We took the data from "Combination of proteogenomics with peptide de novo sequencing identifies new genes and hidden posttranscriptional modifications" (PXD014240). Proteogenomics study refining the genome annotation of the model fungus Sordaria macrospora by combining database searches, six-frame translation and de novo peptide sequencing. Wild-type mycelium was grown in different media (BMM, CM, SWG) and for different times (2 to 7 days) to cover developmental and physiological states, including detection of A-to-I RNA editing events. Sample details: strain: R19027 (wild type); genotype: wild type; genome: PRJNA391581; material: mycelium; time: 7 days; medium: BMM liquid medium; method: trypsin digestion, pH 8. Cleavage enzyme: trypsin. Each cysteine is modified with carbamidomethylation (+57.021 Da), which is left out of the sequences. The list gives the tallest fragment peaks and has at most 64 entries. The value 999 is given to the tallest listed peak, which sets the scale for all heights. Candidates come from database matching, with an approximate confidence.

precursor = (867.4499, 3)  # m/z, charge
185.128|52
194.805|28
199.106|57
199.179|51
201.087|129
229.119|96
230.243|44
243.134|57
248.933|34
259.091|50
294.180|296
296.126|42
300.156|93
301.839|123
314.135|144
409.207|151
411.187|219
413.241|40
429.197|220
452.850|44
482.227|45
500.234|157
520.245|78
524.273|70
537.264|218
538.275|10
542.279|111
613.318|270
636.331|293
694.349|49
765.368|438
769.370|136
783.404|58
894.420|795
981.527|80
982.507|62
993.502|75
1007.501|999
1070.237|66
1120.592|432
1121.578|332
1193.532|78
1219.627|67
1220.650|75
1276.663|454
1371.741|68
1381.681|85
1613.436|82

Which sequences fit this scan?
* EALDLAPTPDTSLGVILEEVQDFK: very strong

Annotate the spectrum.
185.13 internal AL; 199.11 internal PT; 201.09 b2; 229.12 internal LD; 243.13 internal LE; 259.09 internal EE; 294.18 y2; 296.13 internal TPD-H2O; 300.16 internal ALD; 314.14 internal TPD; 409.21 y3; 411.19 b4-H2O; 413.24 internal ALDL; 429.20 b4; 520.25 y4-NH3; 524.27 b5-H2O; 537.26 y4; 542.28 b5; 613.32 b6; 636.33 y5; 765.37 y6; 894.42 y7; 1007.50 y8; 1120.59 y9; 1276.66 y11; 1371.74 y12-H2O; 1381.68 b14

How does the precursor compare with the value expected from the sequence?
Compared with the calculated m/z (867.4496), the error amounts to +0.4 ppm.

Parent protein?
Dynein heavy chain, cytoplasmic (SMACR_00761, A0A8S9A2I0), residues 1349 to 1372.

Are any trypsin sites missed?
None.

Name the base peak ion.
m/z 1007.501 is assigned as y8, that is, the last 8 residues (LEEVQDFK), charge 1+.